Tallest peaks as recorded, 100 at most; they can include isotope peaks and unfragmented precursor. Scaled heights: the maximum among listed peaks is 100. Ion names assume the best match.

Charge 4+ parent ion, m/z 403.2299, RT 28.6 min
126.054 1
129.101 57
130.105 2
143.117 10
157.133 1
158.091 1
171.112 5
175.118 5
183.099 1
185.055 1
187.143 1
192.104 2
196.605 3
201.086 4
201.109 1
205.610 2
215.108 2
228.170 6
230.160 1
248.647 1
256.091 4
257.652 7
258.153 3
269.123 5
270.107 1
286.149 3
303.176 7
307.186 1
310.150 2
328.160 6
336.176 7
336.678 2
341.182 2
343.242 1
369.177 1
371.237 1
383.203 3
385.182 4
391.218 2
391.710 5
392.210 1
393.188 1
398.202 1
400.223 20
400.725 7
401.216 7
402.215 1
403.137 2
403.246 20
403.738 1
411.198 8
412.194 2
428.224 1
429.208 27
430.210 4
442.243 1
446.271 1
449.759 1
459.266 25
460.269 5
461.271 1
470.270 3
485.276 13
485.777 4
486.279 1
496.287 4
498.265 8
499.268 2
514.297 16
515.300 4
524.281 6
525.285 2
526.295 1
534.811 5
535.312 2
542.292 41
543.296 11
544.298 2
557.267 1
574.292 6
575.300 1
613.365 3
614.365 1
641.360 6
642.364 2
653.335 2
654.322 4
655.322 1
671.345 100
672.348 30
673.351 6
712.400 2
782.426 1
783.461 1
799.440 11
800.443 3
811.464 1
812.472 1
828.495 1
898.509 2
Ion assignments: 175.118: y1 | 303.176: y2 | 459.266: y4 | 574.292: y5 | 671.345: y6 | 336.176: y6 2+ | 799.440: y7 | 400.223: y7 2+ | 898.509: y8 | 449.759: y8 2+ | 485.276: y9 2+ | 534.811: y10 2+ | 328.160: b2 | 429.208: b3 | 215.108: b3 2+ | 542.292: b4 | 641.360: b5 | 712.400: b6 | 811.464: b7 | 158.091: y1-NH3 | 286.149: y2-NH3 | 442.243: y4-NH3 | 557.267: y5-NH3 | 653.335: y6-H2O | 654.322: y6-NH3 | 391.218: y7-H2O 2+ | 391.710: y7-NH3 2+ | 526.295: y10-NH3 2+ | 310.150: b2-H2O | 411.198: b3-H2O | 524.281: b4-H2O | 401.216: a3 | 514.297: a4 | 613.365: a5 | 143.117: internal VA-CO | 171.112: internal VA | 228.170: internal VK | 230.160: internal RT-CO | 258.153: internal RT | 270.107: internal PDG | 341.182: internal KPD | 369.177: internal PDGV | 371.237: internal RTL | 398.202: internal KPDG | 336.678: y6 2+ iso1 | 392.210: y7-NH3 2+ iso1 | 400.725: y7 2+ iso1 | 430.210: b3 iso1 | 460.269: y4 iso1 | 461.271: y4 iso2 | 485.777: y9 2+ iso1 | 486.279: y9 2+ iso2 | 515.300: a4 iso1 | 525.285: b4-H2O iso1 | 535.312: y10 2+ iso1 | 543.296: b4 iso1 | 544.298: b4 iso2 | 575.300: y5 iso1 | 614.365: a5 iso1 | 642.364: b5 iso1 | 655.322: y6-NH3 iso1 | 672.348: y6 iso1 | 673.351: y6 iso2 | 800.443: y7 iso1 | 812.472: b7 iso1
Best hit: (+42.01)-ERTLVAVKPDGVQR
ID confidence: highly likely, 85%
Could also be: none found
Theoretical neutral mass: 1608.8948 Da | Precursor mass error: -2.6 ppm | Intensity explained: 76% | From protein: Nucleoside diphosphate kinase, mitochondrial (NME4, O00746) | Protein positions: 38-51 | Organism: Homo sapiens | Precursor neutral mass: 1608.890 Da

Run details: Sample source (organism): Homo sapiens. The sample: strain: HEK293T; material: cells; treatment: bait: NME4. For digestion, trypsin was used. Measured on Q Exactive HF (HCD).